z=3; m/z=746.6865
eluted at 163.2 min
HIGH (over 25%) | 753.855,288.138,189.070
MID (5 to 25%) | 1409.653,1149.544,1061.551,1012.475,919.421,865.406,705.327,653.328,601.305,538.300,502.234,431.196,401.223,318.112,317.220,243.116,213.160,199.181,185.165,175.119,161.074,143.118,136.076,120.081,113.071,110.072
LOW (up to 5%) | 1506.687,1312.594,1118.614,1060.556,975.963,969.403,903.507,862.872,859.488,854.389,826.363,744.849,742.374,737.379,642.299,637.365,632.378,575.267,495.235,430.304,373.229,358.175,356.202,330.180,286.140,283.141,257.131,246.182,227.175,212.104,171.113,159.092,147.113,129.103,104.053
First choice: GMVLLCDPPYHFPDDLSYR (confidence 99%)
PTMs: none; Chemical formula: C102H148N24O29S2; Theoretical neutral mass: 2237.0285 Da; Mass error: +4.1 ppm; Intensity explained: 71%; Bonds covered: 13 of 18; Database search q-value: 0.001; From protein: Contactin-1 (CNTN1, Q12860); Organism: Homo sapiens
Interpreted peaks: 175.119 y1, 538.300 y4, 653.328 y5, 865.406 y7, 1012.475 y8, 1149.544 y9, 575.267 y9^2, 1312.594 y10, 1409.653 y11, 705.327 y11^2, 1506.687 y12, 753.855 y12^2, 862.872 y14^2, 919.421 y15^2, 975.963 y16^2, 189.070 b2, 288.138 b3, 401.223 b4, 744.849 y12-H2O^2, 161.074 a2, 373.229 a4, 185.165 VL-CO internal, 199.181 LL-CO internal, 213.160 VL internal, 227.175 LL internal, 358.175 PPY internal, 495.235 PPYH internal, 104.053 immonium M, 110.072 immonium H, 120.081 immonium F, 136.076 immonium Y

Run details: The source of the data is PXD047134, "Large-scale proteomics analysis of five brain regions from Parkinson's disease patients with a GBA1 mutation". The material is from Homo sapiens. Recorded for this sample: material: brain tissue; clinical group: idiopathic Parkinson's disease. Peptides were produced with trypsin as the protease. Instrument used: Q Exactive HF. Fragmentation used: HCD.